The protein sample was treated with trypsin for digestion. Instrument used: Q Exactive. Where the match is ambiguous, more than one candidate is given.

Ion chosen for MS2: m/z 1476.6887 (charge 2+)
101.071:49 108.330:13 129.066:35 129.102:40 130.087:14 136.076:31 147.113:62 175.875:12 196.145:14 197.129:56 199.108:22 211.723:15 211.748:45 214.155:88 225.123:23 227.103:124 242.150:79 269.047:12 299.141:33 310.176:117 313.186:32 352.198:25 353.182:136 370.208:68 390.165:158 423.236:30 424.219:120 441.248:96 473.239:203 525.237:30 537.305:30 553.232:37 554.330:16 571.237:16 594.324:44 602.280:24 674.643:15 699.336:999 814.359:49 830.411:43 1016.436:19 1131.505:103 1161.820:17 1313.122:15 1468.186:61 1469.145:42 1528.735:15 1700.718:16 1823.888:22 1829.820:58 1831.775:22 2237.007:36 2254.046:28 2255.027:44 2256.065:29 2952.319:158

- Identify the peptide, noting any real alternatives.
  QIQALGFSYDWDREINTTDPEYYK
Estimated confidence: 98%
Not ruled out: none close

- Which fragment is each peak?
  101.071 is a1 | 129.102 is y1-H2O | 130.087 is y1-NH3 | 136.076 is immonium Y | 147.113 is y1 | 199.108 is internal PE-CO | 214.155 is a2 | 225.123 is b2-NH3 | 227.103 is internal PE | 242.150 is b2 | 310.176 is y2 | 313.186 is internal IQA | 352.198 is b3-H2O | 353.182 is b3-NH3 | 370.208 is b3 | 390.165 is internal PEY | 423.236 is b4-H2O | 424.219 is b4-NH3 | 441.248 is b4 | 473.239 is y3 | 537.305 is b5-NH3 | 553.232 is internal PEYY | 554.330 is b5 | 594.324 is b6-NH3 | 602.280 is y4 | 699.336 is y5 | 814.359 is y6 | 1468.186 is precursor-NH3^2+ | 1528.735 is y12 | 1829.820 is y14 | 2237.007 is b19-NH3 | 2254.046 is b19

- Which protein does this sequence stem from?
  Leucine--tRNA ligase (leuS, P36430), residues 110 to 133.

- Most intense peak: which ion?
  The identity of the m/z 699.336 peak is y5: the last 5 residues (PEYYK), charge 1+.

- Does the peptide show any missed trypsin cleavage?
  The enzyme failed to cut after R13, giving a count of 1.

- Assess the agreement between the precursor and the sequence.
  Theoretical m/z = 1476.6880, thus error = +0.5 ppm.